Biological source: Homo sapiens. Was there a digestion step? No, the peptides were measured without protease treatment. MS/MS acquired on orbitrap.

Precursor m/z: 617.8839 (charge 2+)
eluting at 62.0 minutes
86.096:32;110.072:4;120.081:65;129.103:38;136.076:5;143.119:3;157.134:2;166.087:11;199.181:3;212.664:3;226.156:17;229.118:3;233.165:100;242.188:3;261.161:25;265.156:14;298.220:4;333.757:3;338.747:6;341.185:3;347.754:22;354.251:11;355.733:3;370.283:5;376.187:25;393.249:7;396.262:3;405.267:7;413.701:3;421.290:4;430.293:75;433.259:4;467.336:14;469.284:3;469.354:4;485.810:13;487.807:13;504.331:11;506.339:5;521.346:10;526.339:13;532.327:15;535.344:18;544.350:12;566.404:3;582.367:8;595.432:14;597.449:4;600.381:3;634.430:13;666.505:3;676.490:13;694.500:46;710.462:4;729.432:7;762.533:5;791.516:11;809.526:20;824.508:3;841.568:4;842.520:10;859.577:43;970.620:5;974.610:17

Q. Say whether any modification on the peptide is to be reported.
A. No.

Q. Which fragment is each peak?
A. 166.09 y1, 265.16 y2, 393.25 y3, 506.34 y4, 634.43 y5, 762.53 y6, 859.58 y7, 430.29 y7++, 974.61 y8, 487.81 y8++, 544.35 y9++, 261.16 b2, 376.19 b3, 729.43 b6, 842.52 b7, 970.62 b8, 485.81 b8++, 535.34 b9++, 824.51 b7-H2O, 526.34 b9-H2O++, 233.17 a2, 226.16 internal PK, 229.12 internal ID, 242.19 internal KI, 341.19 internal DPK, 354.25 internal PKK, 370.28 internal KKI, 467.34 internal PKKI, 469.35 internal KIKV, 595.43 internal PKKIK, 694.50 internal PKKIKV, 86.10 imm(L/I), 120.08 imm(F)

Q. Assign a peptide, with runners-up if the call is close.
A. FIDPKKIKVF
Estimated confidence: 99%

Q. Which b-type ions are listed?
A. b2, b3, b6, b7, b8 and b9.

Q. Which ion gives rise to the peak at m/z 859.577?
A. The peak at m/z 859.577 comes from y7, that is, the last 7 residues (PKKIKVF), charge 1+.